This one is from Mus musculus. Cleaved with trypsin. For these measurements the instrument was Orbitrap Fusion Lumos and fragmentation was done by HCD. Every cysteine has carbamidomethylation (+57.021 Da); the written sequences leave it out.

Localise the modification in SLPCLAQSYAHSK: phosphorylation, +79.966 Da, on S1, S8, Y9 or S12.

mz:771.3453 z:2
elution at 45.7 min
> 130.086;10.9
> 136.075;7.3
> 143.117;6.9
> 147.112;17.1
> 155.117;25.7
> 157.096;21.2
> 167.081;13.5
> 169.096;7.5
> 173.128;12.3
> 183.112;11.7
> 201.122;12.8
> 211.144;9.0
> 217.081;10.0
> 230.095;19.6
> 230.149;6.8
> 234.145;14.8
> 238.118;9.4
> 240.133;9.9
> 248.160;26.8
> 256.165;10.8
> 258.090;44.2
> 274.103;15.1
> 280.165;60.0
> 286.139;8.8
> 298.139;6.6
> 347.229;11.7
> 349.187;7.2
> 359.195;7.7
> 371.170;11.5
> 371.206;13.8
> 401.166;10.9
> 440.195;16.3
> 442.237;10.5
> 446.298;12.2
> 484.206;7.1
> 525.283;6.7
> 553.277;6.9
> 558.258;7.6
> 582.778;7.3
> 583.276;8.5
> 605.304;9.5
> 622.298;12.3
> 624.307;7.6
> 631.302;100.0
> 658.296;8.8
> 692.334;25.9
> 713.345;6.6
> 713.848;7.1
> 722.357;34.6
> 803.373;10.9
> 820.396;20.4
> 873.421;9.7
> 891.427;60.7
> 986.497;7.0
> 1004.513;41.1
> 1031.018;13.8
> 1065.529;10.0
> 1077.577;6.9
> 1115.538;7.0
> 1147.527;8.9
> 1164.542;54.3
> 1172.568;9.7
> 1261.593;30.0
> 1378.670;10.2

Ion evidence (y11++ at 631.302, y8+ at 891.427 and y10+ at 1164.542) fits S1, not S8. The site that agrees with y11++ at 631.302, y8+ at 891.427 and y10+ at 1164.542 is S1 and not Y9. The assignment to S1 agrees with y11++ at 631.302, y8+ at 891.427 and y10+ at 1164.542, while the assignment to S12 does not. S(+79.97)LPCLAQSYAHSK, with S1 as the site.

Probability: 99%
Peak identities:
m/z 130.086: y1-NH3+
m/z 136.075: Imm-Y
m/z 147.112: y1+
m/z 183.112: b2-H3PO4+
m/z 211.144: int. LP
m/z 230.095: int. PC-CO
m/z 234.145: y2+
m/z 258.090: int. PC
m/z 280.165: b3-H3PO4+
m/z 371.206: y3+
m/z 440.195: b4-H3PO4+
m/z 442.237: y4+
m/z 553.277: b5-H3PO4+
m/z 582.778: y10++
m/z 583.276: y10++ 13C
m/z 605.304: y5+
m/z 622.298: y11-H2O++
m/z 624.307: b6-H3PO4+
m/z 631.302: y11++
m/z 692.334: y6+
m/z 722.357: p-H3PO4++
m/z 803.373: y7-NH3+
m/z 820.396: y7+
m/z 873.421: y8-H2O+
m/z 891.427: y8+
m/z 986.497: y9-H2O+
m/z 1004.513: y9+
m/z 1147.527: y10-NH3+
m/z 1164.542: y10+
m/z 1261.593: y11+